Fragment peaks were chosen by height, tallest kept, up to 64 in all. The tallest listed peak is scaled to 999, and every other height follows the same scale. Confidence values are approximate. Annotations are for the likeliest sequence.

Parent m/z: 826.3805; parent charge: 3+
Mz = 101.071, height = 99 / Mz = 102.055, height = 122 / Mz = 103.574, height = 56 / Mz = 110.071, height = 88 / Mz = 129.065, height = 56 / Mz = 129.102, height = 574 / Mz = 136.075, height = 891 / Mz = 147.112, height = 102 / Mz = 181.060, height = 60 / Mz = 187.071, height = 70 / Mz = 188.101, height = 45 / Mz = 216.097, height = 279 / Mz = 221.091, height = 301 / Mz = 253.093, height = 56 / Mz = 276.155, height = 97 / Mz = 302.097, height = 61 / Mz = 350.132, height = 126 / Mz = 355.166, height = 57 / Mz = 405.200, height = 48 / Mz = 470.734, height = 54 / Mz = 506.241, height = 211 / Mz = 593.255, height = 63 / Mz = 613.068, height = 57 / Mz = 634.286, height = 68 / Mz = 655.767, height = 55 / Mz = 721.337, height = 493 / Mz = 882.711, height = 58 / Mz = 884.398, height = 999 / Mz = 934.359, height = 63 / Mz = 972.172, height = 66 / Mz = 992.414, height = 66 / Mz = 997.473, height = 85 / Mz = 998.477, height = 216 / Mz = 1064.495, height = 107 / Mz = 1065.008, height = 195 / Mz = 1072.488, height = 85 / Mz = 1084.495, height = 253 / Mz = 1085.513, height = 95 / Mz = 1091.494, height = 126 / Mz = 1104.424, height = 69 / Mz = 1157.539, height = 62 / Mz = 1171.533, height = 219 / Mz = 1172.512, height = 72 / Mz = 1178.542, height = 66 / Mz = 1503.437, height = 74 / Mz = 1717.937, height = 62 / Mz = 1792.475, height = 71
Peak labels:
m/z 101.07: Imm-Q
m/z 102.06: Imm-E
m/z 129.10: y(1)-H2O
m/z 136.08: Imm-Y
m/z 147.11: y(1)
m/z 187.07: int(GE)
m/z 188.10: int(SQ-CO)
m/z 216.10: int(SQ)
m/z 221.09: b(2)
m/z 276.16: y(2)
m/z 302.10: int(GEN[Deamidated])
m/z 350.13: b(3)
m/z 405.20: y(3)
m/z 506.24: y(4)
m/z 721.34: y(6)
m/z 884.40: y(7)
m/z 992.41: b(9)
m/z 997.47: y(8)
m/z 998.48: y(18)-NH3++
m/z 1064.50: y(19)++
m/z 1084.50: y(9)
m/z 1091.49: b(10)
m/z 1157.54: y(21)++
m/z 1171.53: y(10)
m/z 1178.54: b(11)
Match: YGEN[Deamidated]GVQKDVSQSSIYSQTEEK
Confidence in the match: 90%
Alternative assignments: YGENGVQ[Deamidated]KDVSQSSIYSQTEEK (10%)
Too few site-determining ions to place the modification firmly.
Modified residues: deamidation on N4
Molecular formula: C104H161N27O43
Theoretical neutral mass: 2476.1242 Da
Share of listed intensity explained: 78%
Bond coverage: 15 of 21
Taxon: Homo sapiens
Order not shown by the fragments: N4-D9, S17-Q18

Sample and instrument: Sample species: Homo sapiens. Sample conditions: material: ejaculated spermatozoa. Note that fragmentation was by HCD.